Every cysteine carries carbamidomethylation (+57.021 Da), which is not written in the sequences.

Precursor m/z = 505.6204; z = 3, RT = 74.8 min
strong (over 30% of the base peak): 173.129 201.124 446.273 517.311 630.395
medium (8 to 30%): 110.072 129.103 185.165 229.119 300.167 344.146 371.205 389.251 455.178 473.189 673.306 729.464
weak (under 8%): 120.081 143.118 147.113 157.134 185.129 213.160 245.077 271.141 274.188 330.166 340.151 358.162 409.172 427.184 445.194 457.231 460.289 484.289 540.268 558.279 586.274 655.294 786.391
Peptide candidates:
  SLEDLDLVIAGK[GG]K (confident, 99%)
Modifications: a diglycine remnant of ubiquitin on K12; Formula: C66H115N17O23; Monoisotopic mass: 1513.8352 Da; Matched intensity: 88%; Bond coverage: 11 of 12; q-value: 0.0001; Protein: AT-rich interactive domain-containing protein 5B (ARID5B, Q14865); Location: 1015-1027; Order not shown by the fragments: S1-L2
Annotation: 173.129 = a_2 | 517.311 = y_4 | 630.395 = y_5 | 446.273 = y_3 | 201.124 = b_2 | 371.205 = int AGK[GG] | 389.251 = y_2 | 229.119 = int DL | 344.146 = int DLD | 729.464 = y_6 | 129.103 = y_1-18 | 673.306 = b_6 | 300.167 = int GK[GG] | 473.189 = int EDLD | 185.165 = int LV-28 | 245.077 = int ED | 484.289 = int IAGK[GG] | 540.268 = b_5-18 | 445.194 = b_4 | 655.294 = b_6-18 | 147.113 = y_1 | 427.184 = b_4-18 | 340.151 = int LED-18 | 213.160 = int LV | 358.162 = int LED | 786.391 = b_7 | 157.134 = int IA-28 | 457.231 = int DLDL | 185.129 = int IA | 558.279 = b_5 | 330.166 = b_3

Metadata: The sample derives from Homo sapiens. Experimental condition: strain: U2OS; material: cells; treatment: MG132 (proteasome inhibitor); dose: 10 µM; time: 4 h; medium: DMEM with 10% fetal bovine serum; extract: diGly (K-ε-GG) antibody enrichment; fraction: pool P1. Cleaved with trypsin. Acquisition details: instrument Q Exactive, fragmentation HCD.